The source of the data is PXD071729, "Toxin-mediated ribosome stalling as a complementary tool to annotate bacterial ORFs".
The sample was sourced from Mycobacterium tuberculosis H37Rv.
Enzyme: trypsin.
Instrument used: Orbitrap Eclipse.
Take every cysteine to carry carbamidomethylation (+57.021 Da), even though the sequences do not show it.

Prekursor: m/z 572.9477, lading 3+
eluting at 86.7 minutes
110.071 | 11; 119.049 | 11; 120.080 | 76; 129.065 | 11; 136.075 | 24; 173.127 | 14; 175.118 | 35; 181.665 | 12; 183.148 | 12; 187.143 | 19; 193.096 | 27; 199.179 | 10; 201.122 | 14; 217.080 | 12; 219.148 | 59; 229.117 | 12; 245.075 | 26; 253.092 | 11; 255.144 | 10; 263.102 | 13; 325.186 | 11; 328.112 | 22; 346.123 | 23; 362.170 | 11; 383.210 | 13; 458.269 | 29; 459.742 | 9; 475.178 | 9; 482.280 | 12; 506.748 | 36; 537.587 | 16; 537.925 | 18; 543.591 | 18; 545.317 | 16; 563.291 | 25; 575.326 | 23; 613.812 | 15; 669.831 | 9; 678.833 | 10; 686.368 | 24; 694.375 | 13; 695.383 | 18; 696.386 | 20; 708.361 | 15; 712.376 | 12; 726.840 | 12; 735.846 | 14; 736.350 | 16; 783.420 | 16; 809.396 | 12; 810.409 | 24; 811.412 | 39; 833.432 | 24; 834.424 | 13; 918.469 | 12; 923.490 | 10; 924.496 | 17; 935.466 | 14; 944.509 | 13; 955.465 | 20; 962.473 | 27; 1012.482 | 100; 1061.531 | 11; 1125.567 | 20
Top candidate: VFDETIGGDAHTWLR
Posterior probability: 99%
Competing matches: nothing close
Molecular formula: C77H113N21O24
Theoretical neutral mass: 1715.8267 Da
Mass error: -3.2 ppm
Intensity explained: 49%
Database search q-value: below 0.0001
Protein match: Uncharacterized protein Rv2082 (Rv2082, Q10690)
Neutral mass: 1715.821 Da
Fragment annotation: 1012.482: y9, 120.080: immonium F, 219.148: a2, 506.748: y9²⁺, 175.118: y1, 245.075: internal DE, 563.291: y10²⁺, 346.123: internal DET, 575.326: y4, 328.112: internal DET-H2O, 955.465: y8, 1125.567: y10, 783.420: y6, 736.350: y13²⁺ iso1, 613.812: y11²⁺, 735.846: y13²⁺, 383.210: y6-H2O²⁺, 263.102: internal FD, 694.375: y5-H2O, 217.080: internal DE-CO, 712.376: y5, 726.840: y13-H2O²⁺, 110.071: immonium H, 362.170: b3
Probable second peptide in the scan: AGADGVDAVEFGFVAHR (3+), giving 129.065: b2, 482.280: y4, 686.368: y6, 833.432: y7, 962.473: y8